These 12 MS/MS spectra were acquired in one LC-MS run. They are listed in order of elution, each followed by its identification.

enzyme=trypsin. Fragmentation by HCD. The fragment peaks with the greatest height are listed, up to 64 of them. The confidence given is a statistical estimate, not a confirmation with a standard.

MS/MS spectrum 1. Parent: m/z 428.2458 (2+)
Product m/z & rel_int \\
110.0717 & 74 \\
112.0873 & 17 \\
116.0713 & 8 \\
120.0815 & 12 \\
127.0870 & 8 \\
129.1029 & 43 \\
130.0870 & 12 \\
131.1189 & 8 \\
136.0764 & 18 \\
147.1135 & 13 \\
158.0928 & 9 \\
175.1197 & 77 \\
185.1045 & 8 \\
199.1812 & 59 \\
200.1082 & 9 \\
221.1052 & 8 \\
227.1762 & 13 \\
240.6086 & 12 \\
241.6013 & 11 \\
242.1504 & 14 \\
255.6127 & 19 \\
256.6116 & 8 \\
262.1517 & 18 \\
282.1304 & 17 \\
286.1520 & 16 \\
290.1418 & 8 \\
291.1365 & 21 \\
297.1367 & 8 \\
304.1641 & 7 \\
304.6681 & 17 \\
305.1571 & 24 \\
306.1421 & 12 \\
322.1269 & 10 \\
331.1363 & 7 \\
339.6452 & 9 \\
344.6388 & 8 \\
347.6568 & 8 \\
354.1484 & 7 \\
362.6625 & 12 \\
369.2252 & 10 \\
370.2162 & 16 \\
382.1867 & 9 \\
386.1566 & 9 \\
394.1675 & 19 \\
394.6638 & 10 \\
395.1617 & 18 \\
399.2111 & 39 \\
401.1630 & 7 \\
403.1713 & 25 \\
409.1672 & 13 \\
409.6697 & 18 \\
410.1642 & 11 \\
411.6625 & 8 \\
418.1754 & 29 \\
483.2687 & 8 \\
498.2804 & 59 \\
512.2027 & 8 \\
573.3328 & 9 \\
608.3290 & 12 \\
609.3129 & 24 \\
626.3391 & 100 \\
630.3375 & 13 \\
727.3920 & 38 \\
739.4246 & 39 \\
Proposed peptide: KPFNPPR 90%
Mods: none
Chemical formula: C40H62N12O9
Intensity explained: 15%
Bond coverage: 5 of 6
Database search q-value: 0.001
Observed mass: 854.477 Da
Stretches of unproven order: none
Assignments:
| m/z | ion |
|---|---|
| 175.12 | y1 |
| 727.39 | y6 |
| 112.09 | imm. R-NH3 |
| 630.34 | y5 |
| 120.08 | imm. F |
| 369.23 | y3 |
| 158.09 | y1-NH3 |
| 483.27 | y4 |

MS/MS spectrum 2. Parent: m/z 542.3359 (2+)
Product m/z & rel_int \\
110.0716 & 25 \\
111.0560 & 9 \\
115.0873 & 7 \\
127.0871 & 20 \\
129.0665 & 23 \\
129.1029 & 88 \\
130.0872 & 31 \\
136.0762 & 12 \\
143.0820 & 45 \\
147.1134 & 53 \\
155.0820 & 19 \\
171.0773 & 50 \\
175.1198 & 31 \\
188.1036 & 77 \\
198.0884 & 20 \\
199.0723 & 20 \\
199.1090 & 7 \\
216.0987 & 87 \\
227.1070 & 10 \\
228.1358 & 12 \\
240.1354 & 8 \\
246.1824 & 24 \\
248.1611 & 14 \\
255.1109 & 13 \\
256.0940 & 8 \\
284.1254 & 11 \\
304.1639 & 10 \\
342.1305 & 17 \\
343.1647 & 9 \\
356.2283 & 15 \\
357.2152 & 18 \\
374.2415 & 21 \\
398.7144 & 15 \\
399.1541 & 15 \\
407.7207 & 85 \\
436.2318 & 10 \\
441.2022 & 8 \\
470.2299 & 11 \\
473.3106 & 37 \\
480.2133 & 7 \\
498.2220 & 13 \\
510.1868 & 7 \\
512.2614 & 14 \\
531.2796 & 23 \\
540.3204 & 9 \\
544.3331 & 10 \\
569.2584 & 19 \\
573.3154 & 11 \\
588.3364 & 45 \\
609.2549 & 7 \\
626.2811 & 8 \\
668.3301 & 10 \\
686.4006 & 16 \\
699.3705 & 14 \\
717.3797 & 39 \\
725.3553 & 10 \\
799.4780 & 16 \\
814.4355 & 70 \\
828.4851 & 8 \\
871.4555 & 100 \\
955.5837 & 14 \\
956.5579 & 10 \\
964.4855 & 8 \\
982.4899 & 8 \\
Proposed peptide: KGVLIVNNAR 90%
Mods: none
Chemical formula: C47H86N16O13
Intensity explained: 6%
Bond coverage: 5 of 9
Observed mass: 1082.657 Da
Stretches of unproven order: G2-V3, V6-A9
Assignments:
| m/z | ion |
|---|---|
| 175.12 | y1 |
| 686.40 | y6 |
| 799.48 | y7 |
| 955.58 | y9 |
| 573.32 | y5 |

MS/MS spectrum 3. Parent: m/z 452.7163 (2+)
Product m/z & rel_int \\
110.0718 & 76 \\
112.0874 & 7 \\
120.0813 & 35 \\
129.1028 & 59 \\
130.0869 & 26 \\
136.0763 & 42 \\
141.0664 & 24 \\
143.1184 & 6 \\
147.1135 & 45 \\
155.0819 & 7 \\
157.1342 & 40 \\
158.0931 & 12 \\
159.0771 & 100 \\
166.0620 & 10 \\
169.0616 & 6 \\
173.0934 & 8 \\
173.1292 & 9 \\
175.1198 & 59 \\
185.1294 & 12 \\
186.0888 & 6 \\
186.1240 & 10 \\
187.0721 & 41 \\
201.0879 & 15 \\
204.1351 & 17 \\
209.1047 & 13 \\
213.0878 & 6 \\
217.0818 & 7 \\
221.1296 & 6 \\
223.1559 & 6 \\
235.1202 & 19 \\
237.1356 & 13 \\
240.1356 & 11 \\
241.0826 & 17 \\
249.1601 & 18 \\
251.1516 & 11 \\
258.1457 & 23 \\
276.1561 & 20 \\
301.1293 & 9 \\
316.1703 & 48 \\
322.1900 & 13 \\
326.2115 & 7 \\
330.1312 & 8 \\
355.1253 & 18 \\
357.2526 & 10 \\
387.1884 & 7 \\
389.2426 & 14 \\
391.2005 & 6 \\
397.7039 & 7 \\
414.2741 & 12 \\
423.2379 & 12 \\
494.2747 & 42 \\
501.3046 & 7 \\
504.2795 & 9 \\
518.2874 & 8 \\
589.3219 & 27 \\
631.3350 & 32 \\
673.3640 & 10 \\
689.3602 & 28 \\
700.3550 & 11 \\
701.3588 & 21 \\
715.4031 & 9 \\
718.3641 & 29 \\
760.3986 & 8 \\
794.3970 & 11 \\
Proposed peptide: DAEAELEK 99%
Mods: none
Chemical formula: C37H61N9O17
Intensity explained: 33%
Bond coverage: 6 of 7
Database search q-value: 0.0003
Observed mass: 903.418 Da
Stretches of unproven order: D1-A2
Assignments:
| m/z | ion |
|---|---|
| 159.08 | a2 |
| 129.10 | y1-H2O |
| 147.11 | y1 |
| 187.07 | b2 |
| 718.36 | y6 |
| 589.32 | y5 |
| 130.09 | y1-NH3 |
| 258.15 | y2-H2O |
| 276.16 | y2 |
| 389.24 | y3 |
| 700.36 | y6-H2O |
| 330.13 | int(EAE) |
| 518.29 | y4 |
| 169.06 | b2-H2O |

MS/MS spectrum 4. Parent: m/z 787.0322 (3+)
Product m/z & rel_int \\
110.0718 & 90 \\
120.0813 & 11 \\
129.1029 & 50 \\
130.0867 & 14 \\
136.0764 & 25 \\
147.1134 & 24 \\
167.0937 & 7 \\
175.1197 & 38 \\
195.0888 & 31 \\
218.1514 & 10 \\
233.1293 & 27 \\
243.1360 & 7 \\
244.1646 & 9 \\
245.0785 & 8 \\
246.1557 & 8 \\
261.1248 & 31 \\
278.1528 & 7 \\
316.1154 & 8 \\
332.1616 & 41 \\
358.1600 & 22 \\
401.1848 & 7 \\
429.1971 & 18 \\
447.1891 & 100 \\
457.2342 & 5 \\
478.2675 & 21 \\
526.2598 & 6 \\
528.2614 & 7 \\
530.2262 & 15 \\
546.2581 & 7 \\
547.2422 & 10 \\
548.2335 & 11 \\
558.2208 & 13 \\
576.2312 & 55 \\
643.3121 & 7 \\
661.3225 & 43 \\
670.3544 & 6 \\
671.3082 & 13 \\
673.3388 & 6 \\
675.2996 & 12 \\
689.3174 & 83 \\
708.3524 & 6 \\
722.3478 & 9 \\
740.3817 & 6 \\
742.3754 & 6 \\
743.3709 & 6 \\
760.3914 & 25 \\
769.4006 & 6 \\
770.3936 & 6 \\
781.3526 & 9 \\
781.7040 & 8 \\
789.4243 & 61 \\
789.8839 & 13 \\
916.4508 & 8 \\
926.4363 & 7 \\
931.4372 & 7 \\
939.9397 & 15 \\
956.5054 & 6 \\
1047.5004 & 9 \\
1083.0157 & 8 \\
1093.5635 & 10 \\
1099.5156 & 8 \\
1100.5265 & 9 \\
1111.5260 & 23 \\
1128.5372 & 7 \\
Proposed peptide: HGANQSADFFRPDNQEGIEAR 90%
Mods: none
Chemical formula: C99H147N33O35
Intensity explained: 24%
Bond coverage: 9 of 20
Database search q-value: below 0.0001
Observed mass: 2358.075 Da
Stretches of unproven order: N4-Q5, S6-D8, F9-R11, P12-D13, N14-E19
Assignments:
| m/z | ion |
|---|---|
| 110.07 | imm. H |
| 175.12 | y1 |
| 195.09 | b2 |
| 1111.53 | y20++ |
| 429.20 | int(EGIE) |
| 789.88 | y13++ |
| 120.08 | imm. F |
| 781.35 | precursor-NH3+++ |
| 1047.50 | y18++ |
| 1083.02 | y19++ |
| 246.16 | y2 |
| 916.45 | y8 |
| 926.44 | y16++ |
| 167.09 | a2 |
| 1128.54 | y10 |

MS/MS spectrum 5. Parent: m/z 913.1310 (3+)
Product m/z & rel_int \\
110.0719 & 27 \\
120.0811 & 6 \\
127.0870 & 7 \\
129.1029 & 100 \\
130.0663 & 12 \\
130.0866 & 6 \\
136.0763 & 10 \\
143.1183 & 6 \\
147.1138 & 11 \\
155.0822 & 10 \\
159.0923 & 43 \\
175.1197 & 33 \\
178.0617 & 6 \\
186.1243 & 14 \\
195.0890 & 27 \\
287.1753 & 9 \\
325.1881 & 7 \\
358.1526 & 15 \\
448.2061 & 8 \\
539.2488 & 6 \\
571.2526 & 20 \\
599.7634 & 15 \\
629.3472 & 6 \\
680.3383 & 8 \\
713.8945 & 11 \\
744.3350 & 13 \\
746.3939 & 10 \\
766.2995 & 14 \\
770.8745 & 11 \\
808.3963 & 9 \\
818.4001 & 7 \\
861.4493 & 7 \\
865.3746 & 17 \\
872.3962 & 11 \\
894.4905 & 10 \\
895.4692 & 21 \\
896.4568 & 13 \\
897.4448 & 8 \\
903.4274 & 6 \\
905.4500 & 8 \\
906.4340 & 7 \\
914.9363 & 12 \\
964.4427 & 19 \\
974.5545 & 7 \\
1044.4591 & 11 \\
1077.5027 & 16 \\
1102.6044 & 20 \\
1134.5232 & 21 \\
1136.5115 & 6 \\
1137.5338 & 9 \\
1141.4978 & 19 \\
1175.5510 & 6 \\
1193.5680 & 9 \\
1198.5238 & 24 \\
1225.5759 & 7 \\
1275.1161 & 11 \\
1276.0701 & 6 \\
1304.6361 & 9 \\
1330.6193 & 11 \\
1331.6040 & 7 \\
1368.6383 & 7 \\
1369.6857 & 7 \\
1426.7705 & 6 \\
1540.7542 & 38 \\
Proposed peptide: LKDPNVHGIGAPGIGIGPGDQGTM[Oxidation]TYR 90%
Mods: oxidation on M24
Chemical formula: C118H189N35O38S
Intensity explained: 36%
Bond coverage: 11 of 26
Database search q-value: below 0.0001
Observed mass: 2736.371 Da
Stretches of unproven order: L1-G8, G10-A11, P12-I14, G19-D20, G22-Y26
Assignments:
| m/z | ion |
|---|---|
| 175.12 | y1 |
| 110.07 | imm. H |
| 1198.52 | y11 |
| 1134.52 | y11-CH4SO |
| 1102.60 | b11 |
| 571.25 | y10++ |
| 1141.50 | y10 |
| 1077.50 | y10-CH4SO |
| 599.76 | y11++ |
| 744.34 | y6 |
| 713.89 | b15++ |
| 872.40 | y7 |
| 1044.46 | y9 |
| 136.08 | imm. Y |
| 1304.64 | y13-CH4SO |
| 808.40 | y7-CH4SO |
| 680.34 | y6-CH4SO |
| 1368.64 | y13 |
| 861.45 | b8 |
| 974.55 | b9 |
| 325.19 | b6-H2O++ |
| 818.40 | y16++ |
| 1426.77 | b15 |

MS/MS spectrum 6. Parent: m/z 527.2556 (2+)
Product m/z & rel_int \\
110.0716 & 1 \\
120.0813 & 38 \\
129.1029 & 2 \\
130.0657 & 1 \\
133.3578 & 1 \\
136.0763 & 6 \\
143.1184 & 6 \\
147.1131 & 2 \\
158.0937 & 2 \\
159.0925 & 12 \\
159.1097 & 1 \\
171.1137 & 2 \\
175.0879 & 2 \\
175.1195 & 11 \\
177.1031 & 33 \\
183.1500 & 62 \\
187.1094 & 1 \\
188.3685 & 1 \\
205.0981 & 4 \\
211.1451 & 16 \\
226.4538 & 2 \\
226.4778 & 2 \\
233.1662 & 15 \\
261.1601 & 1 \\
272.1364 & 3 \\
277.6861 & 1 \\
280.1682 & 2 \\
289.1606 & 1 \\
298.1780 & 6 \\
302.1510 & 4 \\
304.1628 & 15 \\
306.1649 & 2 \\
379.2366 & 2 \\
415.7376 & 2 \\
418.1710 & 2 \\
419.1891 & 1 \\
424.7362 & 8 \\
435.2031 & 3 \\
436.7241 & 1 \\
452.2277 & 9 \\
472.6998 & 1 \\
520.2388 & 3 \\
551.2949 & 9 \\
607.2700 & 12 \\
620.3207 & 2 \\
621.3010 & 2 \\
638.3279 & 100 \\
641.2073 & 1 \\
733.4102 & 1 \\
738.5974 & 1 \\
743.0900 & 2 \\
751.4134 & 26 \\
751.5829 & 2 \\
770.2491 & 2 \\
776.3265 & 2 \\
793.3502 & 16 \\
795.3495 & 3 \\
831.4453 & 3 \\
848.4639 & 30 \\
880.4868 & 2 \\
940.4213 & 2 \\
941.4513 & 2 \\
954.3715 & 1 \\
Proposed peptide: LFWSTDER 99%
Mods: none
Chemical formula: C48H68N12O15
Intensity explained: 26%
Bond coverage: 7 of 7
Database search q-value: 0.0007
Observed mass: 1052.497 Da
Stretches of unproven order: none
Assignments:
| m/z | ion |
|---|---|
| 120.08 | imm. F |
| 793.35 | y6 |
| 304.16 | y2 |
| 233.17 | a2 |
| 159.09 | imm. W |
| 607.27 | y5 |
| 175.12 | y1 |
| 520.24 | y4 |
| 158.09 | y1-NH3 |
| 940.42 | y7 |
| 776.33 | y6-NH3 |
| 261.16 | b2 |
| 419.19 | y3 |

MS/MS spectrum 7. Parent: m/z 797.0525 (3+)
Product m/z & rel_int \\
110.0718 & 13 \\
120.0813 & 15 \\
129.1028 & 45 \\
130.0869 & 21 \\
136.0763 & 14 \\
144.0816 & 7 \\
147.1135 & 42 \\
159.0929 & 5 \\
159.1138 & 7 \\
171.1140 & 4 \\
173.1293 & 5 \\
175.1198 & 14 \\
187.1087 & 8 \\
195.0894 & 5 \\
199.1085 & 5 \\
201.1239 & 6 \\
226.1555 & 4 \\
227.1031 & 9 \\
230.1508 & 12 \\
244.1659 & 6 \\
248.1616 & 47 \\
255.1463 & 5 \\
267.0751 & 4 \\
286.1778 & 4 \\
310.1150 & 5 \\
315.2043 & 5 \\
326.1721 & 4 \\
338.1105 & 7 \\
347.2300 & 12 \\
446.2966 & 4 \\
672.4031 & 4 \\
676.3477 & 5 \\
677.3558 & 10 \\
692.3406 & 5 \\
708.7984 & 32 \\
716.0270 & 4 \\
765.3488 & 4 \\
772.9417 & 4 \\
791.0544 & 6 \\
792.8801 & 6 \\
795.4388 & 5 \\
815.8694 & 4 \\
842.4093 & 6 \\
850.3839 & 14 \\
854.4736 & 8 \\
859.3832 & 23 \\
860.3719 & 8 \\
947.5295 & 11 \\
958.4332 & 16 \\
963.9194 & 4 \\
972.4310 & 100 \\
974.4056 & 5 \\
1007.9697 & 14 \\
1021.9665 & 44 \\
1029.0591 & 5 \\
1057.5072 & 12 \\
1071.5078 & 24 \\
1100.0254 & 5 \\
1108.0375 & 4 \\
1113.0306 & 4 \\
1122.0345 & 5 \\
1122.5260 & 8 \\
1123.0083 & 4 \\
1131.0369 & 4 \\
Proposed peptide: [Acetyl]-SDDEREERELDLTSPEVVTK 90%
Mods: acetylation on the N-terminus
Chemical formula: C98H161N27O42
Intensity explained: 64%
Bond coverage: 9 of 19
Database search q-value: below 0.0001
Observed mass: 2388.136 Da
Stretches of unproven order: S1-D3, E4-D11, P15-E16
Assignments:
| m/z | ion |
|---|---|
| 972.43 | b16++ |
| 248.16 | y2 |
| 129.10 | y1-H2O |
| 1021.97 | b17++ |
| 147.11 | y1 |
| 708.80 | b11++ |
| 1071.51 | b18++ |
| 859.38 | b14++ |
| 130.09 | y1-NH3 |
| 850.38 | b14-H2O++ |
| 230.15 | y2-H2O |
| 347.23 | y3 |
| 677.36 | y17+++ |
| 227.10 | int(PE) |
| 791.05 | precursor-H2O+++ |
| 201.12 | int(VT) |
| 173.13 | int(VT-CO) |
| 199.11 | int(PE-CO) |
| 1122.03 | b19++ |
| 1113.03 | b19-H2O++ |
| 815.87 | b13++ |
| 446.30 | y4 |
| 326.17 | int(PEV) |
| 672.40 | y6 |
| 765.35 | b12++ |
| 963.92 | b16-NH3++ |

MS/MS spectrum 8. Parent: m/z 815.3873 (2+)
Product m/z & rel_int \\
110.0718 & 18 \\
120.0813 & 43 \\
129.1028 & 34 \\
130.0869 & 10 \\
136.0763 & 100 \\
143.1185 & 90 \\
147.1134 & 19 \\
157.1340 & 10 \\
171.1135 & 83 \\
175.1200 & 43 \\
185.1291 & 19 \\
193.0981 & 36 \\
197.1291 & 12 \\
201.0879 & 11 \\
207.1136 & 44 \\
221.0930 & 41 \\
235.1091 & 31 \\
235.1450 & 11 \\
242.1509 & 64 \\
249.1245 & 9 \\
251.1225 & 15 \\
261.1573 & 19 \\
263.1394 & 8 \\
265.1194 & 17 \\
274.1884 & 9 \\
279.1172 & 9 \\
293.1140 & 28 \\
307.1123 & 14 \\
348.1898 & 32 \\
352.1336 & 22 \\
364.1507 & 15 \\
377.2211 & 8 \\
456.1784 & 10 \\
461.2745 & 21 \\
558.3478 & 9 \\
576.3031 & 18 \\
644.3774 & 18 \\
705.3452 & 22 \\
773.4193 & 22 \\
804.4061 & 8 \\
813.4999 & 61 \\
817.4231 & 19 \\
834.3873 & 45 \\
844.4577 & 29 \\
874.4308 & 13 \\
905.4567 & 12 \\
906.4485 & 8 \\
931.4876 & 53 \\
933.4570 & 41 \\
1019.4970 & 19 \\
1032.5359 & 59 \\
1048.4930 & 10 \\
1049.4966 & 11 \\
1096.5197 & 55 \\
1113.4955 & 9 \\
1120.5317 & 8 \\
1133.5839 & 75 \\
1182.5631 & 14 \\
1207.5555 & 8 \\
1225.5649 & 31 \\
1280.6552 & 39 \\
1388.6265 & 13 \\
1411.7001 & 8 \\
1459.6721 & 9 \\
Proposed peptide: GIAYEYVEEDLSNK 99%
Mods: none
Chemical formula: C72H108N16O27
Intensity explained: 53%
Bond coverage: 12 of 13
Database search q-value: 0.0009
Observed mass: 1628.760 Da
Stretches of unproven order: G1-I2
Assignments:
| m/z | ion |
|---|---|
| 136.08 | imm. Y |
| 143.12 | a2 |
| 171.11 | b2 |
| 242.15 | b3 |
| 1096.52 | y9 |
| 834.39 | y7 |
| 207.11 | int(AY-CO) |
| 933.46 | y8 |
| 129.10 | y1-H2O |
| 348.19 | y3 |
| 235.11 | int(AY) |
| 1225.56 | y10 |
| 293.11 | int(YE) |
| 705.35 | y6 |
| 461.27 | y4 |
| 147.11 | y1 |
| 185.13 | int(IA) |
| 261.16 | y2 |
| 576.30 | y5 |
| 265.12 | int(YE-CO) |
| 364.15 | int(AYE) |
| 1388.63 | y11 |
| 235.15 | int(YV-CO) |
| 130.09 | y1-NH3 |
| 157.13 | int(IA-CO) |
| 456.18 | int(YEY) |
| 1459.67 | y12 |
| 1207.56 | y10-H2O |
| 263.14 | int(YV) |

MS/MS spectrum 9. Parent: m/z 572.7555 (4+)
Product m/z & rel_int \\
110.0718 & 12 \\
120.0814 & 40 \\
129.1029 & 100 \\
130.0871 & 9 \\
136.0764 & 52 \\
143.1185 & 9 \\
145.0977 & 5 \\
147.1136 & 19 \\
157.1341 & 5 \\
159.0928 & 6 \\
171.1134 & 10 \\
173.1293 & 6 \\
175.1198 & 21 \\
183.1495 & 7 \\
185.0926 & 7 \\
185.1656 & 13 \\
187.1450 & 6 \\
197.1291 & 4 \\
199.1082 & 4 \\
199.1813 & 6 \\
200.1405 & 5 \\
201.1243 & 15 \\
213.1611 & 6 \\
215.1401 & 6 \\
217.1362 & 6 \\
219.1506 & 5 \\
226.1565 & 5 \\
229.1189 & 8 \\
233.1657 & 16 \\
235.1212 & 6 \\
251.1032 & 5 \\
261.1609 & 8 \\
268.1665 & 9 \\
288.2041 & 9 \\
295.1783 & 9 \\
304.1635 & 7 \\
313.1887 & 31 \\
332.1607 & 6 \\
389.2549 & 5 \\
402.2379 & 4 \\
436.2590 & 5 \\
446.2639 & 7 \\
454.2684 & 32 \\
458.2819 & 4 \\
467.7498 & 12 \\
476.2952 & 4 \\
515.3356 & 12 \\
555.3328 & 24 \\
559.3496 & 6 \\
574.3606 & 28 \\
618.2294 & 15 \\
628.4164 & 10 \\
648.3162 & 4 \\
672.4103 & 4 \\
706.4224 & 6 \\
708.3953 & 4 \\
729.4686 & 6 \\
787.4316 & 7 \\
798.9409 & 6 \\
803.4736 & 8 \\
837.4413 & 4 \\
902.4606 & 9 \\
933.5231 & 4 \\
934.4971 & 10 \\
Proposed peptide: KDDDRDDEMDYSPFLGIEK 90%
Mods: none
Chemical formula: C97H146N24O38S
Intensity explained: 37%
Bond coverage: 6 of 18
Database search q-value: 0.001
Observed mass: 2286.993 Da
Stretches of unproven order: K1-D10, Y11-S12, G16-E18
Assignments:
| m/z | ion |
|---|---|
| 129.10 | y1-H2O |
| 136.08 | imm. Y |
| 120.08 | imm. F |
| 147.11 | y1 |
| 618.23 | b10++ |
| 130.09 | y1-NH3 |
| 803.47 | y7 |
| 446.26 | y4 |
| 706.42 | y6 |
| 559.35 | y5 |
| 332.16 | int(SPF) |
| 402.24 | y7++ |

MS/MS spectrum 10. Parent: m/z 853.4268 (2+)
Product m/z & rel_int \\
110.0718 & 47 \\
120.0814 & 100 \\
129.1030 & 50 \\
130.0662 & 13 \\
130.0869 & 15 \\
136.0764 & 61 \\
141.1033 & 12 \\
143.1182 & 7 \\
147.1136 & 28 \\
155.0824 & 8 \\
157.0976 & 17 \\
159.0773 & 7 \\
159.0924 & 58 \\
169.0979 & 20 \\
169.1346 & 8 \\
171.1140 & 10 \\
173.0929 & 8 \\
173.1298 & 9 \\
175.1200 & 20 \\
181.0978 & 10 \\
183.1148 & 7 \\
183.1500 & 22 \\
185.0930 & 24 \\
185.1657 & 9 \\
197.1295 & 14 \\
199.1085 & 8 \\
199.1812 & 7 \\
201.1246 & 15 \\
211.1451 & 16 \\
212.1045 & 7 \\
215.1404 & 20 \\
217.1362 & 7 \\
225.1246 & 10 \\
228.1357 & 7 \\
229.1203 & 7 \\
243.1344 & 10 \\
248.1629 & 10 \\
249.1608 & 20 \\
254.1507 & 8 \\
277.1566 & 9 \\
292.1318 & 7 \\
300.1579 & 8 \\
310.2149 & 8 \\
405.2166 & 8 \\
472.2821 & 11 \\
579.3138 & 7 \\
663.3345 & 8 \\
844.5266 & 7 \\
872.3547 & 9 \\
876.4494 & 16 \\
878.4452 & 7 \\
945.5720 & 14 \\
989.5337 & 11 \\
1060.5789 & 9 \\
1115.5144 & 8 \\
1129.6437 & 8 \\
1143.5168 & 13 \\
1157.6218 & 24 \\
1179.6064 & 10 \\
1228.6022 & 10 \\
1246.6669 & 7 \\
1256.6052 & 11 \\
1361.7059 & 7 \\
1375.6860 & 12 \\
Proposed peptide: GTWDDWTVEVTGLVK 90%
Mods: none
Chemical formula: C78H116N18O25
Intensity explained: 20%
Bond coverage: 6 of 14
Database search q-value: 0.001
Observed mass: 1704.839 Da
Stretches of unproven order: G1-T2, D5-W6, V8-V14
Assignments:
| m/z | ion |
|---|---|
| 159.09 | imm. W |
| 129.10 | y1-H2O |
| 147.11 | y1 |
| 130.09 | y1-NH3 |
| 945.57 | y9 |
| 159.08 | b2 |
| 844.53 | y8 |
| 1361.71 | y12 |
| 1246.67 | y11 |

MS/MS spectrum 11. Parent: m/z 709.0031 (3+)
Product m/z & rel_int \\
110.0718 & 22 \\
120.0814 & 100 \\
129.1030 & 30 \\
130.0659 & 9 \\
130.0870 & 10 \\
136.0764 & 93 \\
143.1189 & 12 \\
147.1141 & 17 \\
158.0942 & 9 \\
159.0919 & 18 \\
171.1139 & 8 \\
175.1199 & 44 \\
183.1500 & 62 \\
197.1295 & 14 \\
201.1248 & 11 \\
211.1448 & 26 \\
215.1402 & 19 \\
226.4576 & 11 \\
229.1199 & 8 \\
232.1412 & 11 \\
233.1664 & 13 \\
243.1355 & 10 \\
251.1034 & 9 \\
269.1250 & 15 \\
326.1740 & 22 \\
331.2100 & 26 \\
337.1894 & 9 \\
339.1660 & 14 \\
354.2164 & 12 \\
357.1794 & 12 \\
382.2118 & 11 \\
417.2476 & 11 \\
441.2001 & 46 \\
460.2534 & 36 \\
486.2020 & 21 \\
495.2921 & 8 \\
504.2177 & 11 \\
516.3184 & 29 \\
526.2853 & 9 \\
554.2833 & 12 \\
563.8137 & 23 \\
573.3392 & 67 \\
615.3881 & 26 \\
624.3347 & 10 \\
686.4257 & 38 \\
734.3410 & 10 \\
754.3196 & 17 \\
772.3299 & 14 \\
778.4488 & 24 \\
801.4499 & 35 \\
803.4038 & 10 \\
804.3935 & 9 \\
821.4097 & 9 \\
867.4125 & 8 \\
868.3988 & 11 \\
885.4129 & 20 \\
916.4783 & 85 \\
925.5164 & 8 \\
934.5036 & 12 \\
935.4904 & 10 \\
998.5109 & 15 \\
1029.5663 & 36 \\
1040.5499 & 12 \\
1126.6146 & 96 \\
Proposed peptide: YDPSTGIYGMDFYVVLER 90%
Mods: none
Chemical formula: C98H141N21O30S
Intensity explained: 26%
Bond coverage: 8 of 17
Observed mass: 2123.987 Da
Stretches of unproven order: Y1-I7, Y8-M10, L16-E17
Assignments:
| m/z | ion |
|---|---|
| 120.08 | imm. F |
| 136.08 | imm. Y |
| 175.12 | y1 |
| 516.32 | y4 |
| 615.39 | y5 |
| 778.45 | y6 |
| 1040.55 | y8 |
| 417.25 | y3 |
| 734.34 | b7 |
| 158.09 | y1-NH3 |
| 251.10 | a2 |
| 925.52 | y7 |

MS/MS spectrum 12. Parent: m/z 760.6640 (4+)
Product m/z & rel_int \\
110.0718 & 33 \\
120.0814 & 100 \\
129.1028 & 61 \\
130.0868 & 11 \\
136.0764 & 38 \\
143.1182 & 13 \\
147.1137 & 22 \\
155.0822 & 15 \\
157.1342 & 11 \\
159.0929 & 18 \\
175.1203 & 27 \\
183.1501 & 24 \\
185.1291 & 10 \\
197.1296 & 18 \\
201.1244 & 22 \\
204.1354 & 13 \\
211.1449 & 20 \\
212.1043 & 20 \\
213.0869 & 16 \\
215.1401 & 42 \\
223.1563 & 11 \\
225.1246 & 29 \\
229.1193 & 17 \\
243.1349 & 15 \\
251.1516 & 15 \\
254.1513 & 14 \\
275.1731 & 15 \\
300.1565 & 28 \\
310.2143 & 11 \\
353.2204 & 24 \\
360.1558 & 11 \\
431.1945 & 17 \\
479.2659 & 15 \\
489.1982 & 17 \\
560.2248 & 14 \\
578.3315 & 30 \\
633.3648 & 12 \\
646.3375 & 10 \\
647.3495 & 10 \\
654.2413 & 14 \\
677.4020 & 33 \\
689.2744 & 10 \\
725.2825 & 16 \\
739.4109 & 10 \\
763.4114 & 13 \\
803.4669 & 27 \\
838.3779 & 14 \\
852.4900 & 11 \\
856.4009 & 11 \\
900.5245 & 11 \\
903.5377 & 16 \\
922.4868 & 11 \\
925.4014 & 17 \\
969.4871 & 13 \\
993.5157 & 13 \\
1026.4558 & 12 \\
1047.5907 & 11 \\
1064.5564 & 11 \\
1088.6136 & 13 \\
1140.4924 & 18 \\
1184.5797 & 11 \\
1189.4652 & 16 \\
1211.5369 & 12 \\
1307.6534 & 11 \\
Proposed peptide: HIVEVVPGFEQAIQAYAVHVLSITYQK 90%
Mods: none
Chemical formula: C142H219N35O39
Intensity explained: 40%
Bond coverage: 9 of 26
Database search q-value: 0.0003
Observed mass: 3038.627 Da
Stretches of unproven order: H1-I2, V3-E4, P7-V18, H19-V20, S22-Y25
Assignments:
| m/z | ion |
|---|---|
| 120.08 | imm. F |
| 129.10 | y1-H2O |
| 136.08 | imm. Y |
| 110.07 | imm. H |
| 677.40 | b6 |
| 578.33 | b5 |
| 353.22 | int(VVPG) |
| 147.11 | y1 |
| 431.19 | int(PGFE) |
| 251.15 | b2 |
| 275.17 | y2 |
| 479.27 | b4 |
| 254.15 | int(VPG) |
| 1088.61 | y9 |
| 922.49 | b25+++ |
| 223.16 | a2 |
| 130.09 | y1-NH3 |
| 852.49 | y7 |
| 739.41 | y6 |